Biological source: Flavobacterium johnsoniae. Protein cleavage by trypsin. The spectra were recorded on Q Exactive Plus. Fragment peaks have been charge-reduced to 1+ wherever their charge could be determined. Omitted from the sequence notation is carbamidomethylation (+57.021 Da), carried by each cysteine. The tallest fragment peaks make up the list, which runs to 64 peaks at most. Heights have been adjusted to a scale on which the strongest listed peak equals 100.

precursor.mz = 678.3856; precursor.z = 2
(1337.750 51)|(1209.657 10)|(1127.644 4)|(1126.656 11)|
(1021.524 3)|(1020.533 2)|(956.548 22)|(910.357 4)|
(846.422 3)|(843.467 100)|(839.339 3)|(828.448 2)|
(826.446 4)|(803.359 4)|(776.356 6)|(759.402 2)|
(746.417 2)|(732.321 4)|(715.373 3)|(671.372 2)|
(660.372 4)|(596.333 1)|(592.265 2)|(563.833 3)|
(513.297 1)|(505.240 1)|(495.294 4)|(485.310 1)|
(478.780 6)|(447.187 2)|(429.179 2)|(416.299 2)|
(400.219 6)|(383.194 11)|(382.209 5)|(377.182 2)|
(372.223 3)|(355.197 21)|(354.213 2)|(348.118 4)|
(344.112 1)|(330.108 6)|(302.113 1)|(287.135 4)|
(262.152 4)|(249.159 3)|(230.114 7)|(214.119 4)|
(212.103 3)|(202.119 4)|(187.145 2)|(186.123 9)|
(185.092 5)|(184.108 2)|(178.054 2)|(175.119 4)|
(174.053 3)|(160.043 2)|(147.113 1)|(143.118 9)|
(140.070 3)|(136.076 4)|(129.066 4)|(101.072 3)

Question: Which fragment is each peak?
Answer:
147.113: y1
416.299: y3
746.417: y6
843.467: y7
956.548: y8
478.780: y8 2+
1126.656: y10
563.833: y10 2+
230.114: b2
287.135: b3
400.219: b4
513.297: b5
1209.657: b11
826.446: y7-NH3
212.103: b2-H2O
382.209: b4-H2O
383.194: b4-NH3
495.294: b5-H2O
596.333: b11-H2O 2+
101.072: a1
202.119: a2
372.223: a4
485.310: a5

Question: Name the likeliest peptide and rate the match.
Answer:
1) QTGILPNSELRK (confidence 0.99)

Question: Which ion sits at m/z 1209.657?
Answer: m/z: 1209.657 | Ion: b11 | Description: the first 11 residues (QTGILPNSELR), charge 1+